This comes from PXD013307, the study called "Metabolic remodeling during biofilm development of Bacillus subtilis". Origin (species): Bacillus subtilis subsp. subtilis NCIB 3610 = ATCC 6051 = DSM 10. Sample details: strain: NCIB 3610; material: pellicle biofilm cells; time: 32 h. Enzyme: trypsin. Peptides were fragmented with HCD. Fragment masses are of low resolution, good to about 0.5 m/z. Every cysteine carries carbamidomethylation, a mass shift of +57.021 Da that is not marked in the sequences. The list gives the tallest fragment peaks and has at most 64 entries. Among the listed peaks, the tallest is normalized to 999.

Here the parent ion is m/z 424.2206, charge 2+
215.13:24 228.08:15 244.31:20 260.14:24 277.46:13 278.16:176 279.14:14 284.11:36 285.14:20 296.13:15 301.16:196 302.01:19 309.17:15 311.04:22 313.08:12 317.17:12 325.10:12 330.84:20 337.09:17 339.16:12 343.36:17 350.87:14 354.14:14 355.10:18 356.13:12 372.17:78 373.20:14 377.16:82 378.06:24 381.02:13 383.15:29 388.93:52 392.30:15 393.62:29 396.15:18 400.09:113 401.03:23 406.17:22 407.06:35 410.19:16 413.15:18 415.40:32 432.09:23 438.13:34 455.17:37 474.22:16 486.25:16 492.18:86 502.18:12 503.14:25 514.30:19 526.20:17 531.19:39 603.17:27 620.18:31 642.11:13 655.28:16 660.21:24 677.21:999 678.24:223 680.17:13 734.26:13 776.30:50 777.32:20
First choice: AVGQDVMK (99%)
PTMs: none
Calculated mass: 846.4269 Da
Precursor mass error: -0.3 ppm
Explained intensity: 56%
Backbone bonds with an ion: 6 of 7
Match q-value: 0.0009
Protein: Signal recognition particle protein (ffh, P37105)
Position in protein: 60-67
Precursor neutral mass: 846.427 Da
Matched peaks:
260.14 y2-H2O
278.16 y2
377.16 y3
378.06 y3 isotope
492.18 y4
603.17 y5-NH3
620.18 y5
660.21 y6-NH3
677.21 y6
678.24 y6 isotope
776.30 y7
777.32 y7 isotope